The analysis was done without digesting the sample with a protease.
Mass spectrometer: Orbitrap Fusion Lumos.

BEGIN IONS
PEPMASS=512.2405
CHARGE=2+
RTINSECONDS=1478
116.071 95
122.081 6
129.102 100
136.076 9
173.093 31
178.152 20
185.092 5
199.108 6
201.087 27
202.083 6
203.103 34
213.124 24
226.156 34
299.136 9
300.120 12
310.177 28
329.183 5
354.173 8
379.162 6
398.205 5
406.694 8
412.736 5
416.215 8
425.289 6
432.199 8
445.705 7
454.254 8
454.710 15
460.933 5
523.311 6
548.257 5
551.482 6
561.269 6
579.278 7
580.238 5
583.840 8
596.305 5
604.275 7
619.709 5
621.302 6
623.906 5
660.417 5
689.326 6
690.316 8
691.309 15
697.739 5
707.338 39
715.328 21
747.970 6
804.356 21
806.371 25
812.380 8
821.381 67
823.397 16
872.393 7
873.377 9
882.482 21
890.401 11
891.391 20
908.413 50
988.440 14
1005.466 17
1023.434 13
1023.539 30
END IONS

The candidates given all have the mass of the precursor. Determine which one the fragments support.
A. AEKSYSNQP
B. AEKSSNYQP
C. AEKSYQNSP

AEKSYQNSP, labeled C. b and y ions with a match: 8 for A, 7 for B and 12 for C.

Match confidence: 99%
Peak annotations:
y1 116.071
y2 203.103
y7 823.397
b2 201.087
b3 329.183
b4 416.215
b5 579.278
b6 707.338
b6^2+ 354.173
b7 821.381
b8 908.413
b8^2+ 454.710
y2-H2O 185.092
y3-H2O 299.136
y3-NH3 300.120
y7-NH3 806.371
b4-H2O 398.205
b5-H2O 561.269
b6-H2O 689.326
b6-NH3 690.316
b7-NH3 804.356
b8-H2O 890.401
b8-NH3 891.391
b8-H2O^2+ 445.705
a2 173.093
internal NS 202.083
internal SYQ 379.162
Y immonium 136.076